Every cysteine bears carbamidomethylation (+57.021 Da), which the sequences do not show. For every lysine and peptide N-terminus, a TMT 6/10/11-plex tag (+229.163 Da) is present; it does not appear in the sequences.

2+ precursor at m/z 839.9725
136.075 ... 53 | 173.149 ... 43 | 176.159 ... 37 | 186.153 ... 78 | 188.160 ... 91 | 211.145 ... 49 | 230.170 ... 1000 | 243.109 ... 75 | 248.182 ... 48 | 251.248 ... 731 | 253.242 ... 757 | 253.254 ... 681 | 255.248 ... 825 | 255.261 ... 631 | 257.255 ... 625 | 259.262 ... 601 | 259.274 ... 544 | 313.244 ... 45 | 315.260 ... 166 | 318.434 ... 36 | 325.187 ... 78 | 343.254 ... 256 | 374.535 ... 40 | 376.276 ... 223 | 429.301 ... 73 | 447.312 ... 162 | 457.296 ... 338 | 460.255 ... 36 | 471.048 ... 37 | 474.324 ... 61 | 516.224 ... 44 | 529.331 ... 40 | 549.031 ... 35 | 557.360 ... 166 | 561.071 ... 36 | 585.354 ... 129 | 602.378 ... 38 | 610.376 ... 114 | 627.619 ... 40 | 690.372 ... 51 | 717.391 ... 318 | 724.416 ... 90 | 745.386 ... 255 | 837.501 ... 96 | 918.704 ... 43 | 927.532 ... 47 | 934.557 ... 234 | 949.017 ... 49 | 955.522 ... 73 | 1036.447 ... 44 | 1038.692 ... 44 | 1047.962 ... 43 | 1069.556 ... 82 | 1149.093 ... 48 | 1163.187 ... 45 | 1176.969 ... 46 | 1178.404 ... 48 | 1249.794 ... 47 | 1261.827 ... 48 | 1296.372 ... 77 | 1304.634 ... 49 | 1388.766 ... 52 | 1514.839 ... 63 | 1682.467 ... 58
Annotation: 376.276 (y1) | 447.312 (y2) | 610.376 (y3) | 724.416 (y4) | 837.501 (y5) | 934.557 (y6) | 343.254 (b1) | 457.296 (b2) | 585.354 (b3) | 745.386 (b4) | 955.522 (b6) | 1069.556 (b7) | 315.260 (a1) | 429.301 (a2) | 557.360 (a3) | 717.391 (a4) | 927.532 (a6) | 325.187 (int(PLN)) | 136.075 (imm(Y)) | 230.170 (tag ion)
Top hit: LNQCPLNYAK
Confidence: 99%
Modifications: only the fixed ones
Elemental formula: C69[13C]8H125N17[15N]2O20S
Error: +1.6 ppm
Bonds covered: 9 of 9
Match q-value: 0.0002
Order not fixed by the main ion series: none

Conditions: The material is from Mytilus galloprovincialis. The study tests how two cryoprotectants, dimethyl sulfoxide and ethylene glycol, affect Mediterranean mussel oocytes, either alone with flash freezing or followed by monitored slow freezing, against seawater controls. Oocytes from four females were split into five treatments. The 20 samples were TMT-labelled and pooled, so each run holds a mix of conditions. Experimental condition: material: oocytes; multiplexed conditions: seawater control, DMSO 1.5 M, ethylene glycol 1.5 M, each cryoprotectant with flash freezing or monitored slow freezing; fraction: 6. Digestion was done with trypsin. Measurements were performed with LTQ Orbitrap Elite as the instrument.